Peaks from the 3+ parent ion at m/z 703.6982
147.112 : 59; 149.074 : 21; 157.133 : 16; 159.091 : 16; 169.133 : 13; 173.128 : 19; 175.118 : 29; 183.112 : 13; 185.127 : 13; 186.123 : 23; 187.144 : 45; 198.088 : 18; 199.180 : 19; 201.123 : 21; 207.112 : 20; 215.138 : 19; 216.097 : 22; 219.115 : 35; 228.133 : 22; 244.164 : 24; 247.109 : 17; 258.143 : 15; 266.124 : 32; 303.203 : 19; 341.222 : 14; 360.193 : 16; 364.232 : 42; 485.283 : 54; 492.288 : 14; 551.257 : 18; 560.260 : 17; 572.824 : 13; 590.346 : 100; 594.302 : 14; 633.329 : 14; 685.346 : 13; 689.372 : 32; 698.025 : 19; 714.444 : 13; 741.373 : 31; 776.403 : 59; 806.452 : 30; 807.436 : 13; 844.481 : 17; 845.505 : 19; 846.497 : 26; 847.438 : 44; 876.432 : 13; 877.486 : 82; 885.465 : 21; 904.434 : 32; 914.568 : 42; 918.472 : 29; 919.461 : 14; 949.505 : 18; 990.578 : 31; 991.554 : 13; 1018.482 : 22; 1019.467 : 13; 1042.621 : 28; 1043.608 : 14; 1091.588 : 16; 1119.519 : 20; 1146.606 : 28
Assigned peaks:
- 147.112: y1 +K
- 806.452: y6
- 877.486: y7 +A
- 990.578: y8 +L
- 185.127: b2 +AL
- 741.373: b7
- 904.434: b8 +Y
- 1018.482: b9 +N
- 1119.519: b10 +T
- 560.260: b10²⁺
- 258.143: y2-H2O
- 876.432: y15-NH3²⁺
- 551.257: b10-H2O²⁺
- 157.133: a2
- 698.025: prec-NH3³⁺
Best match: ALRPDMGYNTLANFRIEK [high]
PTMs: none | Precursor error: -5.2 ppm | Explained intensity: 26% | Bond coverage: 8 of 17 | Organism: Homo sapiens | Observed mass: 2108.073 Da | Residues whose order the peaks leave open: A1-L2, R3-G7, N13-E17

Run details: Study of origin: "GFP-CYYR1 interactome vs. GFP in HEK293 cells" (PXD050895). Sample species: Homo sapiens. Sample details: strain: HEK293; material: cell lysate; extract: GFP-Trap affinity pull-down. Protein cleavage by trypsin. MS instrument: Q Exactive HF-X | fragmentation: HCD.